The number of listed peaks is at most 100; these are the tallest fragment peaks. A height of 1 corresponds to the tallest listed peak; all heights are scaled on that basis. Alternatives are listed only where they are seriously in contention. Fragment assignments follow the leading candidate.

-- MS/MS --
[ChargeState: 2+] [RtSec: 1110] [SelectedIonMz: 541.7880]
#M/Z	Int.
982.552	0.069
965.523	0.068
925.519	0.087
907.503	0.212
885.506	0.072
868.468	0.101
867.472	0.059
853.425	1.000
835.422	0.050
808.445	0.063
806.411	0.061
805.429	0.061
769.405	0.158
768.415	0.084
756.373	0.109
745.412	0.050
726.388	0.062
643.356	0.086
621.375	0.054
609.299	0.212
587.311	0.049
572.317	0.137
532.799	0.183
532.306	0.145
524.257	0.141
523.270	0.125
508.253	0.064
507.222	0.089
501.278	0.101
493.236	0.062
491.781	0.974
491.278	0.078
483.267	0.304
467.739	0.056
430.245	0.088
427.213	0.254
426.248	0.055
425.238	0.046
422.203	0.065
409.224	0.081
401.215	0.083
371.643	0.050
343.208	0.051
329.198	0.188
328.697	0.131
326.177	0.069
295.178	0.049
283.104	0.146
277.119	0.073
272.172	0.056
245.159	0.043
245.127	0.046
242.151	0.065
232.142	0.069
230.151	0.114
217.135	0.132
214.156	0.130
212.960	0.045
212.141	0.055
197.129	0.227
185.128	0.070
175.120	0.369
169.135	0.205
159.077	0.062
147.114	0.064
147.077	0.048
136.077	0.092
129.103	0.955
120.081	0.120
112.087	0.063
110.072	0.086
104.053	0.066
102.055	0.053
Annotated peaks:
immonium E	102.055
immonium R-NH3	112.087
immonium F	120.081
y1	175.120
b2-H2O	212.141
b2	230.151
y2	232.142
y7^2	427.213
y4	508.253
y5	609.299
y6	756.373
y7-H2O	835.422
y7	853.425
Best match: TKPFTFEGR
Confidence: 0.99
Modifications: none
Formula: C50H75N13O14
Calculated mass: 1081.5556 Da
Matched intensity: 26%
Cleavages seen: 6 of 8

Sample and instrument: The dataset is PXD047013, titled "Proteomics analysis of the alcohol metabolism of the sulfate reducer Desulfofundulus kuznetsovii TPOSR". The sample material stems from Desulfofundulus sp. TPOSR. Experimental condition: strain: TPOSR (DSM 110707); genome: GCF_011393055.1; material: cells; treatment: lactate (20 mM) as electron donor; time: mid-exponential phase. Enzyme used for proteolysis: trypsin. Acquired on Orbitrap Exploris 480 with HCD.